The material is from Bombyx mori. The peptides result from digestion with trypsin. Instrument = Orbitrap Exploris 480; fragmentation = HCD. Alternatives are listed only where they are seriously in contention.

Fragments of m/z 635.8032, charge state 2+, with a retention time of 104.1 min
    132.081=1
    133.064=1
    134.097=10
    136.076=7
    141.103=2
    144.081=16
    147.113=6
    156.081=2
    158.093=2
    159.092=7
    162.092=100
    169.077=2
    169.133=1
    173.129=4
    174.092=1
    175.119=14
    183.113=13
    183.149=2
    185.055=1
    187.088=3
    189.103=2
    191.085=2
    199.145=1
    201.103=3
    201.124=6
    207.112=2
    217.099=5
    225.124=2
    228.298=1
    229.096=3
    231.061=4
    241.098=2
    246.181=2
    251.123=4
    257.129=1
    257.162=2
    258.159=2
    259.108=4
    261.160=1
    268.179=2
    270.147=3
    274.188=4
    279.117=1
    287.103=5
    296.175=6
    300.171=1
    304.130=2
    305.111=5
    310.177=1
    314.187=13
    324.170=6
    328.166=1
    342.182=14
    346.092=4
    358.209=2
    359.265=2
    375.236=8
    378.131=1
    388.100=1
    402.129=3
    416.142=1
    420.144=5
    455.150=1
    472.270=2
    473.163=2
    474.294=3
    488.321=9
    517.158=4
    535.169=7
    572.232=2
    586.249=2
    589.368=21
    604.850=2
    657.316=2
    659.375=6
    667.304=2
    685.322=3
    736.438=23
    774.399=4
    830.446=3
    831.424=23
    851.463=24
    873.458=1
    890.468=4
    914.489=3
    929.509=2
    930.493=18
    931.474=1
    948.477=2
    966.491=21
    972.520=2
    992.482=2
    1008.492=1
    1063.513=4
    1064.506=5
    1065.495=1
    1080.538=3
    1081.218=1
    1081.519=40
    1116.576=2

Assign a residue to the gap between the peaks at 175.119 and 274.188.
The observed gap, 99.069, agrees with the residue mass of valine (V), 99.068.

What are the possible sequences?
1) (+43.01)-FNDDFTLTVR (confidence 0.90)

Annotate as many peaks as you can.
* 158.093 = y1-NH3
* 175.119 = y1
* 191.085 = b1
* 257.162 = y2-NH3
* 274.188 = y2
* 358.209 = y3-NH3
* 375.236 = y3
* 378.131 = internal-DDF
* 488.321 = y4
* 589.368 = y5
* 736.438 = y6
* 851.463 = y7
* 948.477 = y8-H2O
* 966.491 = y8
* 1063.513 = y9-NH3
* 1080.538 = y9

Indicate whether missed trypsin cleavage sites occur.
Missed cleavages: none.

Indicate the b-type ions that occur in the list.
b1.

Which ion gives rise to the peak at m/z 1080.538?
The peak at m/z 1080.538 belongs to y9, i.e. the last 9 residues (NDDFTLTVR), charge 1+.